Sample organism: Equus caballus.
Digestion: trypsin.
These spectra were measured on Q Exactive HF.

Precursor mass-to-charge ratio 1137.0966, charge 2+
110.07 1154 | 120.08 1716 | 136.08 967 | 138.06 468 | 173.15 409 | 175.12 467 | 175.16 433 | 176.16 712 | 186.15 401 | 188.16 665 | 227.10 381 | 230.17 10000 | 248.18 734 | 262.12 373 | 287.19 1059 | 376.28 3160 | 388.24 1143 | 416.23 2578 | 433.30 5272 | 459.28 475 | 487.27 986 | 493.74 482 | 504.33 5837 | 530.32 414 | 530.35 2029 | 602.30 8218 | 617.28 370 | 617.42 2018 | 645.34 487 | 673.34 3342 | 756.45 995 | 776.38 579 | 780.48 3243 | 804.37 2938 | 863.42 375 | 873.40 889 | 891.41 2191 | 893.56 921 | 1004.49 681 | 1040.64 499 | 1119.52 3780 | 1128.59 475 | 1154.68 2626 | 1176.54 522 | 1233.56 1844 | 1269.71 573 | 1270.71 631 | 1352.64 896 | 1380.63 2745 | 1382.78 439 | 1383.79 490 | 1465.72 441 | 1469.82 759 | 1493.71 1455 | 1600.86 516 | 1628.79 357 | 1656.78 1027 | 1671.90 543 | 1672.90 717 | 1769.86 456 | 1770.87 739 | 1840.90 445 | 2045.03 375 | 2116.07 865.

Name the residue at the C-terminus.
Lysine, i.e. K.

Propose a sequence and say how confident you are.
{"[+229.1629]-GEADAMSLDGGFIYIAGK[+229.1629]": "high, 99%"}

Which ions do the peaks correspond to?
120.08 -> imm F, 136.08 -> imm Y, 230.17 -> intact tag, 262.12 -> GGF internal, 287.19 -> b1, 376.28 -> y1, 388.24 -> a2, 416.23 -> b2, 433.30 -> y2, 459.28 -> a3, 487.27 -> b3, 504.33 -> y3, 602.30 -> b4, 617.42 -> y4, 645.34 -> a5, 673.34 -> b5, 776.38 -> a6, 780.48 -> y5, 804.37 -> b6, 863.42 -> a7, 873.40 -> b7-H2O, 891.41 -> b7, 893.56 -> y6, 1004.49 -> b8, 1040.64 -> y7, 1119.52 -> b9, 1128.59 -> p-NH3++, 1154.68 -> y9, 1176.54 -> b10, 1233.56 -> b11, 1269.71 -> y10, 1270.71 -> y10 isotope, 1352.64 -> a12, 1380.63 -> b12, 1382.78 -> y11, 1383.79 -> y11 isotope, 1465.72 -> a13, 1469.82 -> y12, 1493.71 -> b13, 1600.86 -> y13, 1628.79 -> a14, 1656.78 -> b14, 1671.90 -> y14, 1672.90 -> y14 isotope, 1769.86 -> b15, 1770.87 -> b15 isotope, 1840.90 -> b16